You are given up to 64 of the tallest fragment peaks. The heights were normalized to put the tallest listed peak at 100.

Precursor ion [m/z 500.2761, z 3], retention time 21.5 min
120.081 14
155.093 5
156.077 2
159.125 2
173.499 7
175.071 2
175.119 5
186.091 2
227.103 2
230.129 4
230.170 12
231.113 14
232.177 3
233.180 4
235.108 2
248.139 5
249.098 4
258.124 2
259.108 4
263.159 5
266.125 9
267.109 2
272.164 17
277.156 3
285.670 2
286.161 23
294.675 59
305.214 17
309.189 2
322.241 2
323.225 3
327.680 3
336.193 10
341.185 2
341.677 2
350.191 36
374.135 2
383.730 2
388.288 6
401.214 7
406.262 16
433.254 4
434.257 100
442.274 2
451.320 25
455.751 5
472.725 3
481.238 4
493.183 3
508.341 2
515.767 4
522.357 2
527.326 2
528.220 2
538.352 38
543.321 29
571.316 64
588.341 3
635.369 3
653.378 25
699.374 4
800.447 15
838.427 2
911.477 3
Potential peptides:
1. (+304.21)-EHQFDSK(+304.21) [99%]
Chemical formula: C54[13C]14H105N13[15N]4O20; Matched intensity: 66%; Backbone bonds with an ion: 6 of 6; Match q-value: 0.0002; Order taken from the database: none
Identified fragments: immonium F = 120.081, internal-HQ = 266.125, b2-H2O++ = 277.156, b2++ = 286.161, whole tag = 305.214, b3-H2O++ = 341.185, b3-NH3++ = 341.677, b3++ = 350.191, a1 = 406.262, b1 = 434.257, y1 = 451.320, y5-H2O++ = 455.751, b5-NH3++ = 472.725, b5++ = 481.238, internal-HQFD = 528.220, y2 = 538.352, a2 = 543.321, b2 = 571.316, y3-H2O = 635.369, y3 = 653.378, b3 = 699.374, y4 = 800.447, y5-NH3 = 911.477

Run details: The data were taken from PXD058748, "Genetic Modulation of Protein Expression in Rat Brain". Taxonomy: Rattus norvegicus. The proteins were cleaved with trypsin. Which instrument and fragmentation? Orbitrap Fusion and HCD.